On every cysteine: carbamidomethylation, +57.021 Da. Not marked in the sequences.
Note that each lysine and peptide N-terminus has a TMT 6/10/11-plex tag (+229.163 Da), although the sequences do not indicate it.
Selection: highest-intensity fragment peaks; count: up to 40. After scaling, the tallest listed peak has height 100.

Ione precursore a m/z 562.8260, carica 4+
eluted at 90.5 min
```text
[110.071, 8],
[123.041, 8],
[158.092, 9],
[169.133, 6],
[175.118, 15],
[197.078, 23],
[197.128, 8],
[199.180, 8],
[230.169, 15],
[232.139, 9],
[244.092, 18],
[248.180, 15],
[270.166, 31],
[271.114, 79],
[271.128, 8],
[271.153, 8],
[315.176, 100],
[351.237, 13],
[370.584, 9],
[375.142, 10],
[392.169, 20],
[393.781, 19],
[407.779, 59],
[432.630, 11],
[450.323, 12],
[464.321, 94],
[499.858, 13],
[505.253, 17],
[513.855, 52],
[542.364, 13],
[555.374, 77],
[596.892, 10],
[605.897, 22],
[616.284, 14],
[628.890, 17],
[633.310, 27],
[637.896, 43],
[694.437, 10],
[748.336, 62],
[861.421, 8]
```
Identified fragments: 158.092 is y1-NH3, 175.118 is y1, 230.169 is tag ion, 232.139 is y2, 244.092 is int DQ, 351.237 is b2++, 375.142 is y3-NH3, 392.169 is y3, 407.779 is b3++, 464.321 is b4++, 505.253 is y4, 513.855 is b5++, 555.374 is b6-H2O++, 616.284 is y5-NH3, 628.890 is b7-H2O++, 633.310 is y5, 637.896 is b7++, 694.437 is b8++, 748.336 is y6, 861.421 is y7
Sequences that fit:
- KNLLVTM(ox)LIDQLCGR [0.99]
Mods: oxidation on M7
Precursor error: -4.4 ppm
Intensity explained: 59%
Cleavages seen: 12 of 14
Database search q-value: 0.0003
Protein match: Acetyl-CoA carboxylase 1 (Acaca, Q5SWU9)
Position in protein: 1036-1050
Observed mass: 2247.275 Da
Residues the ladder does not order: K1-N2, T6-M7

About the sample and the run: Species sampled: Mus musculus. The sample: material: CD4+ T cell blasts; extract: streptavidin affinity purification; mixed: p110δ-AviTag vs control pull-down, unstimulated vs TCR-stimulated. Proteins were proteolysed with trypsin. Instrument and fragmentation method: Q Exactive Plus, HCD.